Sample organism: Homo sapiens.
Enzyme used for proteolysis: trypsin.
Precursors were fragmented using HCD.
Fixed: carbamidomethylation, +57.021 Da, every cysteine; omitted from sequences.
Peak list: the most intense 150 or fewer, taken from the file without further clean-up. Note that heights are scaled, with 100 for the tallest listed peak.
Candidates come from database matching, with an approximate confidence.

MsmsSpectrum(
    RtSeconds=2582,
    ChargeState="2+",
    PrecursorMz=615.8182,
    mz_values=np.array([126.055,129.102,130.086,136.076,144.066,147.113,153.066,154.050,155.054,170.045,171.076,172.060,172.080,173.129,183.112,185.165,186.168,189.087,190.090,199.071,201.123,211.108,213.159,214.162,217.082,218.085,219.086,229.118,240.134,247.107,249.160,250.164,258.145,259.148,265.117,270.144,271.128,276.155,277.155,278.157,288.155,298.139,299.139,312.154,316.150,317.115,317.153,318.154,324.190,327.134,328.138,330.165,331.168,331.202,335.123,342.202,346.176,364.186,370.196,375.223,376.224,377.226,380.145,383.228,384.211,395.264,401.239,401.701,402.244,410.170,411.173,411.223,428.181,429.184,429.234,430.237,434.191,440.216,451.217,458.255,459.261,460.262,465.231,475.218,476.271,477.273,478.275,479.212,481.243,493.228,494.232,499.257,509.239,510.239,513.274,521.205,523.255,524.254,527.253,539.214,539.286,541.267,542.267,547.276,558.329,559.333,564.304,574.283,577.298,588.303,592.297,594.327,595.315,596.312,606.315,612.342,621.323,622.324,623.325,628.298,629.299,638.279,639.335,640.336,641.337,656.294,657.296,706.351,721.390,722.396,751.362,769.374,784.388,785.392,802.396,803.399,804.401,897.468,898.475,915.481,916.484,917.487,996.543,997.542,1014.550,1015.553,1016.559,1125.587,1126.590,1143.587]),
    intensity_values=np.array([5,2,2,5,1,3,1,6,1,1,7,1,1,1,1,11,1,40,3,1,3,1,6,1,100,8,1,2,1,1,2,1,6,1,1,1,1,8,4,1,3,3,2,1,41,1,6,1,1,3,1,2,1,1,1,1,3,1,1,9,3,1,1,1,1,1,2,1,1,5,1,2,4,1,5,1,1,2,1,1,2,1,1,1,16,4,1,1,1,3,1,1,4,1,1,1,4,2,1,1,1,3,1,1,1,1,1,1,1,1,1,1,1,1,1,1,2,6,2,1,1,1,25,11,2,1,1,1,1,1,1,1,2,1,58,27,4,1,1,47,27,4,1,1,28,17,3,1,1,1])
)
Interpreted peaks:
* 129.10 = y1-H2O
* 130.09 = y1-NH3
* 136.08 = Imm-Y
* 147.11 = y1
* 173.13 = internal-TV-CO
* 183.11 = internal-TV-H2O
* 185.17 = internal-VL-CO
* 186.17 = internal-VL-CO isotope
* 189.09 = a2
* 190.09 = a2 isotope
* 199.07 = b2-H2O
* 201.12 = internal-TV
* 211.11 = internal-EV-H2O
* 213.16 = internal-VL
* 214.16 = internal-VL isotope
* 217.08 = b2
* 218.09 = b2 isotope
* 219.09 = b2 2nd isotope
* 229.12 = internal-EV
* 247.11 = internal-YT-H2O
* 249.16 = internal-LY-CO
* 250.16 = internal-LY-CO isotope
* 258.15 = y2-H2O
* 259.15 = y2-H2O isotope
* 265.12 = internal-YT
* 276.16 = y2
* 277.16 = internal-LY
* 278.16 = internal-LY isotope
* 288.16 = a3
* 298.14 = b3-H2O
* 299.14 = internal-YY-CO
* 312.15 = internal-TVE-H2O
* 316.15 = b3
* 317.15 = b3 isotope
* 318.15 = b3 2nd isotope
* 324.19 = internal-EVL-H2O
* 327.13 = internal-YY
* 328.14 = internal-YY isotope
* 330.17 = internal-TVE
* 331.17 = internal-TVE isotope
* 342.20 = internal-EVL
* 346.18 = internal-YTV-H2O
* 364.19 = internal-YTV
* 375.22 = y3
* 376.22 = internal-VLY
* 377.23 = internal-VLY isotope
* 401.24 = a4
* 401.70 = y6^2+
* 402.24 = a4 isotope
* 410.17 = internal-YYT-H2O
* 411.17 = internal-YYT-H2O isotope
* 411.22 = b4-H2O
* 428.18 = internal-YYT
* 429.18 = internal-YYT isotope
* 429.23 = b4
* 430.24 = b4 isotope
* 440.22 = internal-LYY
* 476.27 = y4
* 477.27 = y4 isotope
* 478.28 = y4 2nd isotope
* 493.23 = internal-YTVE
* 494.23 = internal-YTVE isotope
* 527.25 = internal-YYTV
* 539.29 = internal-VLYY
* 541.27 = internal-LYYT
* 542.27 = internal-LYYT isotope
* 564.30 = a5
* 574.28 = b5-H2O
* 592.30 = b5
* 621.32 = y5-H2O
* 639.34 = y5
* 640.34 = y5 isotope
* 641.34 = y5 2nd isotope
* 784.39 = y6-H2O
* 785.39 = y6-H2O isotope
* 802.40 = y6
* 803.40 = y6 isotope
* 804.40 = y6 2nd isotope
* 897.47 = y7-H2O
* 898.48 = y7-H2O isotope
* 915.48 = y7
* 916.48 = y7 isotope
* 917.49 = y7 2nd isotope
* 996.54 = y8-H2O
* 997.54 = y8-H2O isotope
* 1014.55 = y8
* 1015.55 = y8 isotope
* 1016.56 = y8 2nd isotope
* 1125.59 = y9-H2O
* 1126.59 = y9-H2O isotope
* 1143.59 = y9
Likeliest peptide: SEVLYYTVEK - 0.99
Modified residues: none
Monoisotopic mass: 1229.6180 Da
Precursor mass error: +3.1 ppm
Bond coverage: 9 of 9
From protein: Inositol hexakisphosphate kinase 2 (IP6K2, Q9UHH9)
Organism: Homo sapiens
Measured neutral mass: 1229.622 Da
Order not shown by the fragments: none